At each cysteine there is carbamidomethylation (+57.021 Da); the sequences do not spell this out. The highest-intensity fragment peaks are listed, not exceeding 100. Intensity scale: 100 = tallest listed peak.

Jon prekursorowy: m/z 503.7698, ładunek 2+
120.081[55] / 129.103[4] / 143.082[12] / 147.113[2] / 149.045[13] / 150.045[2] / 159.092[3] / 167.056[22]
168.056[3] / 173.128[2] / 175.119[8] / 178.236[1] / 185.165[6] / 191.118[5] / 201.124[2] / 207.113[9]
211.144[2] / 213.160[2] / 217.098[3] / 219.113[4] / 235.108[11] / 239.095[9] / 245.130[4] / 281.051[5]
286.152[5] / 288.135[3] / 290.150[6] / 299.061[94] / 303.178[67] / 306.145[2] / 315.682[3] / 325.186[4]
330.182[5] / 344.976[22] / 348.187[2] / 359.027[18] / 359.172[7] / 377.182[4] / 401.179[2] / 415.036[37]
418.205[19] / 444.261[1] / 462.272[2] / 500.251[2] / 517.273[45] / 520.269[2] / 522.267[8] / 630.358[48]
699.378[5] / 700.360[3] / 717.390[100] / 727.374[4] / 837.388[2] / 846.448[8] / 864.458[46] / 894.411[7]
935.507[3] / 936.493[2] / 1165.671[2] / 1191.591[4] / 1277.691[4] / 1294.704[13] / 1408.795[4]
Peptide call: AAFSLVDQR (99%)
Elemental formula: C44H71N13O14
Theoretical neutral mass: 1005.5243 Da
Precursor mass error: +0.7 ppm
Intensity explained: 61%
Source protein: Membrane-associated protein Hem (LOC113500624, A0A7E5W9A4)
Taxon: Trichoplusia ni
Measured neutral mass: 1005.525 Da
Residues the ladder does not order: none
Interpreted peaks:
mz,ion
717.390,y6
303.178,y2
120.081,immonium F
630.358,y5
864.458,y7
517.273,y4
418.205,y3
143.082,b2
235.108,internal FS
207.113,internal FS-CO
175.119,y1
846.448,y7-H2O
359.172,b4-H2O
290.150,b3
185.165,internal LV-CO
191.118,internal AF-CO
699.378,y6-H2O
286.152,y2-NH3
377.182,b4
219.113,internal AF
217.098,internal FS-H2O
288.135,internal AFS-H2O
700.360,y6-NH3
315.682,y5(2+)
401.179,y3-NH3
201.124,internal SL
213.160,internal LV
306.145,internal AFS
500.251,y4-NH3
173.128,internal SL-CO

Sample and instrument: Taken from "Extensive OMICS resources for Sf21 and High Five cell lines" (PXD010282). The study covers Spodoptera frugiperda and Trichoplusia ni. Recorded for this sample: strain: High Five; material: cells; extract: tryptic peptides, high pH reversed-phase prefractionated; method: MaxQuant Andromeda peak list, HCD FTMS. Digested with trypsin. Fragment peaks have been charge-reduced to 1+ wherever their charge could be determined.